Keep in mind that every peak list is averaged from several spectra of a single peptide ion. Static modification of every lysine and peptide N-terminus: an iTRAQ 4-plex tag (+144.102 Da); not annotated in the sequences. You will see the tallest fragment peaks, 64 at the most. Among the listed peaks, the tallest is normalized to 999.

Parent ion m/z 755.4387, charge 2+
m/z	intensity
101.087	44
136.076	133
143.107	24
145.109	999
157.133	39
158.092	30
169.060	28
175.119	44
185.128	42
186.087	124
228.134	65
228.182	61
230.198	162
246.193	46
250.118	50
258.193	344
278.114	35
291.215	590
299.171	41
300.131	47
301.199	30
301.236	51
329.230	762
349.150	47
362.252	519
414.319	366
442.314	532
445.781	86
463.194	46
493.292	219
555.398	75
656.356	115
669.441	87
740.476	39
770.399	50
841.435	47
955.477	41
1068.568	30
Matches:
* IAILNANYMAK | almost certain, 99%
Modifications: only the fixed ones | Formula: C63[13C]6H116N16[15N]2O17S | Order not shown by the fragments: none
Labelled peaks:
| m/z | ion |
|---|---|
| 291.215 | y1 |
| 362.252 | y2 |
| 493.292 | y3 |
| 656.356 | y4 |
| 770.399 | y5 |
| 841.435 | y6 |
| 955.477 | y7 |
| 1068.568 | y8 |
| 258.193 | b1 |
| 329.230 | b2 |
| 442.314 | b3 |
| 555.398 | b4 |
| 669.441 | b5 |
| 740.476 | b6 |
| 230.198 | a1 |
| 301.236 | a2 |
| 414.319 | a3 |
| 157.133 | internal AI-CO |
| 158.092 | internal NA-CO |
| 185.128 | internal AI |
| 186.087 | internal NA |
| 228.134 | internal LN |
| 250.118 | internal NY-CO |
| 278.114 | internal NY |
| 299.171 | internal LNA |
| 300.131 | internal NAN |
| 349.150 | internal ANY |
| 463.194 | internal NANY |
| 136.076 | Imm-Y |
| 145.109 | whole tag |

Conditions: Organism of origin: Arabidopsis thaliana. Fragment ions were generated by HCD.